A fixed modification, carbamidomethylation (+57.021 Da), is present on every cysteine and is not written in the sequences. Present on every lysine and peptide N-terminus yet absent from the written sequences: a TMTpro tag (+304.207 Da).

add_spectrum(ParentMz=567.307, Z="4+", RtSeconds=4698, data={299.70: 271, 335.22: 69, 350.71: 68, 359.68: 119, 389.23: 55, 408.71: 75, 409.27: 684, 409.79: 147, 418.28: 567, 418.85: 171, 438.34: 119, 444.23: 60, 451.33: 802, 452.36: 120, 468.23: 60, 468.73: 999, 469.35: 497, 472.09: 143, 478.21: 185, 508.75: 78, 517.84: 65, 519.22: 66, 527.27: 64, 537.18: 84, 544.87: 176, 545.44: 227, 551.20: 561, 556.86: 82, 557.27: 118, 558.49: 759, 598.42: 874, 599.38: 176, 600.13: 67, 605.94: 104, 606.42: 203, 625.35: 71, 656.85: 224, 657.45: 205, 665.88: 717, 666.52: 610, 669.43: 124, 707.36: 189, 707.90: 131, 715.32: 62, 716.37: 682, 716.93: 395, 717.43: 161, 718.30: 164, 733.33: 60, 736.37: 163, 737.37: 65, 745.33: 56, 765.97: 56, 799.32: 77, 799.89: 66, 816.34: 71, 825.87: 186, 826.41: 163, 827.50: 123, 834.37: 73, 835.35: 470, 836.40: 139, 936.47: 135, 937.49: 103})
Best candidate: GGDTTVTPVFCGTAFK
ID confidence: firm, 99%
Next best: nothing close
PTMs: only the fixed ones
Theoretical neutral mass: 2265.1960 Da
Intensity explained: 36%
Cleavages seen: 7 of 15
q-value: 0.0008
Source protein: Elongation factor G (fusA, A0A291QDD4)
Residues whose order the peaks leave open: G1-T4, P8-T13
Assigned peaks: {"451.33": "y1", "598.42": "y2", "299.70": "y2(2+)", "669.43": "y3", "335.22": "y3(2+)", "665.88": "y9(2+)", "716.37": "y10(2+)", "765.97": "y11(2+)", "816.34": "y12(2+)", "736.37": "b5", "936.47": "b7", "799.32": "b13(2+)", "718.30": "b5-H2O", "825.87": "b14-H2O(2+)", "835.35": "b6 or b14(2+)", "452.36": "y1 M+1", "599.38": "y2 M+1", "737.37": "b5 M+1", "937.49": "b7 M+1"}

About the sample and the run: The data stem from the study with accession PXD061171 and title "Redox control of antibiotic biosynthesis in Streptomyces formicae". The sample is from Streptomyces formicae. Recorded for this sample: material: whole-cell biomass; medium: SFM agar; time: 5 days growth. Protein digestion was performed with trypsin. Peptides were fragmented with CID and the spectra were recorded on Orbitrap Eclipse. MS2 resolution: low (0.5 m/z tolerance).